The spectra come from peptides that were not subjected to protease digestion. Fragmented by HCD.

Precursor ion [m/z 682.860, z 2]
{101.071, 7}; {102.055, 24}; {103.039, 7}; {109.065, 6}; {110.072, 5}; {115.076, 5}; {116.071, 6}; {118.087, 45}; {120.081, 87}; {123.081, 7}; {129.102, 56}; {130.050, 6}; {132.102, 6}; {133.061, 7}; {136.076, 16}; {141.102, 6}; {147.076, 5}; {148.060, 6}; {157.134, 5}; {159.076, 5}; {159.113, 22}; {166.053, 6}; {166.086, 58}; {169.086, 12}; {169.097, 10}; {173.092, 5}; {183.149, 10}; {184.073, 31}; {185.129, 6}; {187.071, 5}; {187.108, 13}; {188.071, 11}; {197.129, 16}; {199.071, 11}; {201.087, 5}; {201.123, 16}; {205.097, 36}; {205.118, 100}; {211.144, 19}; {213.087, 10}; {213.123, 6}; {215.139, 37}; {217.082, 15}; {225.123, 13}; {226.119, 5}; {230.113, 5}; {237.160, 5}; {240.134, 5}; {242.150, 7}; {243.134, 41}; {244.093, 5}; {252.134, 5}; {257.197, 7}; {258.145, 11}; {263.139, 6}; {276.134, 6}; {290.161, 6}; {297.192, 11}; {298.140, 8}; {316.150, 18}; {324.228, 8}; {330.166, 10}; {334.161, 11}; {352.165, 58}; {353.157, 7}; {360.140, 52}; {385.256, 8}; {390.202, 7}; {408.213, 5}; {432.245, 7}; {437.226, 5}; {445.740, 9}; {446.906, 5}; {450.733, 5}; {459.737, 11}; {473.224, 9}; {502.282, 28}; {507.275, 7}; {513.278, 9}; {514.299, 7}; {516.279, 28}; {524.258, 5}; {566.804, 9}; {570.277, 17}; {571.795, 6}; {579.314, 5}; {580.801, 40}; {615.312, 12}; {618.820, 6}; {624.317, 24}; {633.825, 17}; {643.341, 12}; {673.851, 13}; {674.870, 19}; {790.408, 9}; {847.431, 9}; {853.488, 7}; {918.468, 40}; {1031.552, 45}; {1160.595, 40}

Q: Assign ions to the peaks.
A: 118.087 y1 +V, 205.118 y2 +S, 334.161 y3 +E, 257.197 b2 +KK, 385.256 b3 +Q, 514.299 b4 +E, 643.341 b5 +E, 790.408 b6 +F, 847.431 b7 +G, 918.468 b8 +A, 459.737 b8^2+, 1031.552 b9 +L, 516.279 b9^2+, 1160.595 b10 +E, 580.801 b10^2+, 624.317 b11^2+ +S, 187.108 y2-H2O, 316.150 y3-H2O, 450.733 b8-H2O^2+, 507.275 b9-H2O^2+, 571.795 b10-H2O^2+, 615.312 b11-H2O^2+, 673.851 prec-H2O^2+, 242.150 internal GAL, 276.134 internal FGA, 330.166 internal LES, 101.071 immonium Q, 102.055 immonium E, 120.081 immonium F

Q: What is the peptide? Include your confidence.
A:
#1 KKQEEFGALESV - 99%

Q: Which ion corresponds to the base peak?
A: That's y2 at m/z 205.118, in other words the last 2 residues (SV), charge 1+.

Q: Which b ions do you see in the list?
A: b2, b3, b4, b5, b6, b7, b8, b9, b10 and b11.